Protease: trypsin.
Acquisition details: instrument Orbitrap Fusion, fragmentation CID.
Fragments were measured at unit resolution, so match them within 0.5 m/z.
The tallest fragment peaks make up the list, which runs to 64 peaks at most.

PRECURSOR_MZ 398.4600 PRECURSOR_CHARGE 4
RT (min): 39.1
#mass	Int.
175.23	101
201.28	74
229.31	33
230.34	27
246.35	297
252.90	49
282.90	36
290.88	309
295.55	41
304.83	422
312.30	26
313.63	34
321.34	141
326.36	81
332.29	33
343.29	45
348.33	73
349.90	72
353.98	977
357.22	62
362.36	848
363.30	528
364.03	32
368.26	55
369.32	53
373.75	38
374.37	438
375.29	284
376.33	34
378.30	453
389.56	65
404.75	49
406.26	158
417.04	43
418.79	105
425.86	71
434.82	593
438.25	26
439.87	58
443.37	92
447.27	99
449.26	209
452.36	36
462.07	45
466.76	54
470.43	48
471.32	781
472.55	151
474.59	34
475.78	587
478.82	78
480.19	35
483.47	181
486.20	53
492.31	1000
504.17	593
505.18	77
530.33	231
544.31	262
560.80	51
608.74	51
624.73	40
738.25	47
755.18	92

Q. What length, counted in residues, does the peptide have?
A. Its length is 13 residues.

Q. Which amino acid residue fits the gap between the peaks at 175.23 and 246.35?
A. The match is alanine (A): gap 71.12, residue mass 71.04.

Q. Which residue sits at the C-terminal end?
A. Arginine [R].

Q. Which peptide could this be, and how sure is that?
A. [TMT6plex]-IGAHDLGGHEEAR 0.99

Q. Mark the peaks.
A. [(175.23, "y1"), (246.35, "y2"), (304.83, "b4++"), (321.34, "y5++"), (343.29, "b1"), (349.90, "y6++"), (362.36, "b5++"), (374.37, "y10+++"), (378.30, "y7++"), (418.79, "b6++"), (434.82, "y8++"), (443.37, "a3"), (447.27, "b7++"), (471.32, "b3"), (475.78, "b8++"), (483.47, "y9-H2O++"), (492.31, "y9++"), (504.17, "y4"), (505.18, "y4 M+1"), (544.31, "b9++"), (560.80, "y10++"), (755.18, "y7")]

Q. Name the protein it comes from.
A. GTP-binding protein SAR1B (PAPYR_4898, A0ABQ8ULI3), residues 89 to 101.

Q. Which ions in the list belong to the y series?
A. y1, y2, y4, y5, y6, y7, y8, y9 and y10.